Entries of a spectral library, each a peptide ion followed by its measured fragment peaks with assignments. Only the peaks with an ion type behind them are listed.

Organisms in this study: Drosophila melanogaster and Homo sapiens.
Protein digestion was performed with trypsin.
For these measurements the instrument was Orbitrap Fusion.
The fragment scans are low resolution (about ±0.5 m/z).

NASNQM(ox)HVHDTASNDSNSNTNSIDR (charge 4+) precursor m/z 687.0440
175.07 74 y1
490.26 100 y4
604.15 73 y5
661.83 78 b12 2+
668.75 61 y12 2+
705.08 89 y6 or b13 2+
906.48 45 y8
Certainty: 99%

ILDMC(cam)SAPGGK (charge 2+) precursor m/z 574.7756
129.12 46 y1-H2O
147.14 17 y1
187.13 12 y2-NH3
199.18 74 a2
227.23 24 b2
261.19 7 y3
340.22 8 y4-H2O
342.20 25 b3
358.19 100 y4
359.18 16 y4 iso1
404.16 6 y8 2+
429.27 16 y5
516.29 28 y6
517.22 10 y6 iso1
633.28 12 b5
676.21 26 y7
677.17 8 y7 iso1
807.22 21 y8
808.25 7 y8 iso1
922.29 71 y9
923.30 30 y9 iso1
1035.37 24 y10
1036.35 10 y10 iso1
Certainty: 99%

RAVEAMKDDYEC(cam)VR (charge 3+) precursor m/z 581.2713
129.12 100 a1
136.13 24 imm. Y
175.11 30 y1
434.29 21 y3
435.27 9 y3 iso1
451.40 29 b8 2+
456.25 23 b4
508.90 34 b9 2+
527.27 35 b5
542.84 23 y8 2+
563.25 29 y4
564.28 13 y4 iso1
575.60 61 prec-H2O 3+
658.26 51 b6
659.22 19 b6 iso1
726.29 40 y5
727.21 18 y5 iso1
784.39 10 b13 2+ or y13-H2O 2+
786.43 15 b7
841.24 30 y6
842.20 16 y6 iso1
956.26 43 y7
957.30 27 y7 iso1
Certainty: 99%

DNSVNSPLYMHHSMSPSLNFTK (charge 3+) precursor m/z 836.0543
136.10 51 imm. Y
147.10 8 y1
202.05 11 a2
212.09 12 b2-H2O
230.10 51 b2
248.23 15 y2
299.07 62 b3-H2O
317.06 27 b3
395.19 15 y3
398.16 22 b4-H2O
509.18 11 y4
693.42 18 y12 2+
709.39 11 y6
806.35 16 y7
830.32 9 prec-H2O 3+
840.52 13 y14 2+
893.39 12 y8
894.56 8 y8 iso1
945.56 100 y16 2+
989.08 39 y17 2+
1007.50 14 y9-NH3
1024.40 8 y9
1046.16 77 y18 2+
1095.59 16 y19 2+
1111.47 10 y10
1112.59 8 y10 iso1
1139.04 12 y20 2+
1248.50 9 y11
Certainty: 99%

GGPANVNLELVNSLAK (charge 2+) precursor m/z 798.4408
115.04 12 b2
147.12 19 y1
212.11 38 b3
218.13 14 y2
283.11 50 b4
331.15 10 y3
380.12 69 b5-NH3
397.16 14 b5
418.29 15 y4
479.17 58 b6-NH3
480.09 9 b6-NH3 iso1
496.21 21 b6
532.18 39 y5
613.30 10 y6-H2O
631.26 38 y6
632.38 9 y6 iso1
741.45 43 y14 2+
744.35 29 y7
745.39 11 y7 iso1
873.36 50 y8
874.31 17 y8 iso1
986.49 39 y9
987.42 14 y9 iso1
1083.53 16 y10-NH3
1100.51 100 y10
1101.53 45 y10 iso1
1199.57 28 y11
1200.52 17 y11 iso1
Certainty: 99%

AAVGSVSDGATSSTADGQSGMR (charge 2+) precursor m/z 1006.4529
175.06 38 y1
306.04 36 y2
368.11 56 b5-H2O
450.15 60 y4
467.19 58 b6-H2O
485.22 45 b6
572.20 48 b7
599.16 28 y12 2+
635.16 100 y6
636.19 43 y6 iso1
750.28 57 y7
764.39 27 y16 2+
821.31 57 y8
1096.31 82 y11
1097.31 63 y11 iso1
1197.41 67 y12
Certainty: 99%